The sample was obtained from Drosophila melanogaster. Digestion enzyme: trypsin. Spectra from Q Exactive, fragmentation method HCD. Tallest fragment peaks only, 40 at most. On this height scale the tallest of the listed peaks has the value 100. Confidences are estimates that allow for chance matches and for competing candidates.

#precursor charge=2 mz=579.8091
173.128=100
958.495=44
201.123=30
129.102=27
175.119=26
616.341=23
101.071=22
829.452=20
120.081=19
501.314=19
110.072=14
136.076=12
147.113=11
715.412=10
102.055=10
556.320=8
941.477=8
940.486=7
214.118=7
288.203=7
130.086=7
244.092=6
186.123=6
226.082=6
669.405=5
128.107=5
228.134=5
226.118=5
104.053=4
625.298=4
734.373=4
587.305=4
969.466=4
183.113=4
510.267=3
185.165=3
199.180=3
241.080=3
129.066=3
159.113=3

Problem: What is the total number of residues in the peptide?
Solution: The peptide is 10 residues long.

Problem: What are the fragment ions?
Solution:
immonium E	102.06
a2	173.13
y1	175.12
b2-H2O	183.11
NV-CO internal	186.12
b2	201.12
NV internal	214.12
EN-H2O internal	226.08
EN internal	244.09
y2	288.20
y4	501.31
y5	616.34
y6	715.41
y7	829.45
y8-H2O	940.49
y8-NH3	941.48
y8	958.50

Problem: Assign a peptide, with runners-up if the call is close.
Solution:
- TVENVDNVLR, very strong

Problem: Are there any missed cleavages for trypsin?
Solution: No missed sites.

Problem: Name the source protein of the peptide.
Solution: Gamma-tubulin complex component 2 homolog (Grip84, Q9XYP7), residues 698 to 707; it is shared, with other genes numbering 1.

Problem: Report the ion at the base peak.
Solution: m/z 173.128 represents a2, namely the first 2 residues (TV), charge 1+, minus CO.

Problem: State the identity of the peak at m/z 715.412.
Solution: The peak at m/z 715.412 comes from y6, that is, the last 6 residues (VDNVLR), charge 1+.